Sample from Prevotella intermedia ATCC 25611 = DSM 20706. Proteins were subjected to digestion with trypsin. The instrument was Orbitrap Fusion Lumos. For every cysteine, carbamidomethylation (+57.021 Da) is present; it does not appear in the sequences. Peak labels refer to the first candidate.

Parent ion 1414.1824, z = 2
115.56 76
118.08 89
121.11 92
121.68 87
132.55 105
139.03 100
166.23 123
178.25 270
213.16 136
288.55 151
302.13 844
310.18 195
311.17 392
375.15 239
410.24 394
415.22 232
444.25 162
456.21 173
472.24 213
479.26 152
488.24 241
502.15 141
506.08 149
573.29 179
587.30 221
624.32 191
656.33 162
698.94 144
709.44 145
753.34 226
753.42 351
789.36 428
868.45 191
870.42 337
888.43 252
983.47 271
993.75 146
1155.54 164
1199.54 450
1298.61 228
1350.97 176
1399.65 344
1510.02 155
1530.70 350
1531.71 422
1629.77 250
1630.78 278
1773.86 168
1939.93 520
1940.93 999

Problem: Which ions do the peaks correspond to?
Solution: 213.16 is internal VL; 302.13 is b3; 310.18 is y2; 311.17 is internal VPN; 375.15 is internal GTTD; 410.24 is internal VPNV; 415.22 is b4; 444.25 is a5; 472.24 is b5; 573.29 is b6; 656.33 is b7-H2O; 753.42 is y6; 789.36 is b8; 868.45 is y7; 870.42 is b9-H2O; 888.43 is b9; 983.47 is y8; 1199.54 is y10; 1298.61 is y11; 1399.65 is y12; 1530.70 is y13; 1531.71 is y13 isotope; 1629.77 is y14; 1630.78 is y14 isotope; 1939.93 is y17; 1940.93 is y17 isotope

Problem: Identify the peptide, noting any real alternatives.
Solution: SDVLGTTDVPNVVMTVTDDDSRTVYK
Posterior probability: 99%
Close rivals: none

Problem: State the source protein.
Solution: DUF4595 domain-containing protein (CTM62_03405, A0A2D3L5M0), residues 84 to 109 (other genes whose proteins hold it: 1).